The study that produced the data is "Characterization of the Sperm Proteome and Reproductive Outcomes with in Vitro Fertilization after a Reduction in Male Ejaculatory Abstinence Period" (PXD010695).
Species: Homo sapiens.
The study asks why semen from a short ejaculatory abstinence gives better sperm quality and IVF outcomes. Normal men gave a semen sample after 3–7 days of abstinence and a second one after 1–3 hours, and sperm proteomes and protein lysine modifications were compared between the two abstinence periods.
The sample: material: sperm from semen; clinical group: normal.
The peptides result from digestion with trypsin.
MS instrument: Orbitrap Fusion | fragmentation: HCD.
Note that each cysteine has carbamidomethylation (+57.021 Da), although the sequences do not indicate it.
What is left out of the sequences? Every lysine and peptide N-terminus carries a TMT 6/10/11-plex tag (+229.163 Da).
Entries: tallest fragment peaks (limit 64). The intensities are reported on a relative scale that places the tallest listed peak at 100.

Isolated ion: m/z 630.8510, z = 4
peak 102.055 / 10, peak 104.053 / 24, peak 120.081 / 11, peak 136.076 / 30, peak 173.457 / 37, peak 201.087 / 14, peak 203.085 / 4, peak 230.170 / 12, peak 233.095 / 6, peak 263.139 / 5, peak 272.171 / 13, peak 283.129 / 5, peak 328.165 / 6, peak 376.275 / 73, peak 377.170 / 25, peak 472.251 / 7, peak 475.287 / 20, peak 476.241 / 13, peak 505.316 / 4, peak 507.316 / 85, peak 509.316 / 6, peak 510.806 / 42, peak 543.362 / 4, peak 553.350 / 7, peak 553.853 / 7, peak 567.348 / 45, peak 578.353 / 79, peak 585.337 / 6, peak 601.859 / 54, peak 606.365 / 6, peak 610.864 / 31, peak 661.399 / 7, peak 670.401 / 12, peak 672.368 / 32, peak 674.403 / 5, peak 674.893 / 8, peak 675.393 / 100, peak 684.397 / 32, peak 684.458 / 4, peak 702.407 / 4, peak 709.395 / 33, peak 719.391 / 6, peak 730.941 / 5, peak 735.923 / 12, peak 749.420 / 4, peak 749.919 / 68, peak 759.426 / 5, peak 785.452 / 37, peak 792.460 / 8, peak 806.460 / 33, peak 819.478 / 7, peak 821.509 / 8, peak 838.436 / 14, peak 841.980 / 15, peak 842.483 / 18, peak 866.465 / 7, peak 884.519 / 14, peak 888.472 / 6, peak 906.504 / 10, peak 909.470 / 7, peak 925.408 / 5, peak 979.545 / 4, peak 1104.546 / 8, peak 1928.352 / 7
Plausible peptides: {"LLVEHQAISFMLAEMAMK": "firm, 99%"}
Chemical formula: C108[13C]8H192N24[15N]2O29S3
Monoisotopic mass: 2519.3720 Da
Bonds covered: 13 of 17
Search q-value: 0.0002
Source protein: Medium-chain specific acyl-CoA dehydrogenase, mitochondrial (ACADM, P11310)
Protein positions: 312-329
Species: Homo sapiens
Peak identities: 675.39 = b10-H2O++; 507.32 = y2; 578.35 = y3; 376.28 = y1; 749.92 = b11++; 601.86 = b9-H2O++; 567.35 = b8++; 510.81 = b7++; 806.46 = b12++; 709.40 = y4; 684.40 = b10++; 610.86 = b9++; 104.05 = immonium M; 475.29 = b6++; 842.48 = b13++ 13C; 841.98 = b13++; 201.09 = int(AE); 838.44 = y5; 230.17 = whole tag; 120.08 = immonium F; 906.50 = b14++; 102.06 = immonium E; 821.51 = b5; 909.47 = y6; 203.09 = int(MA)
Likely co-fragmented peptide: LLDMGETDLMLAALR (3+, m/z 631.01): 543.36 = y5; 674.40 = y6; 702.41 = b4; 759.43 = b5; 888.47 = b6; 1104.55 = b8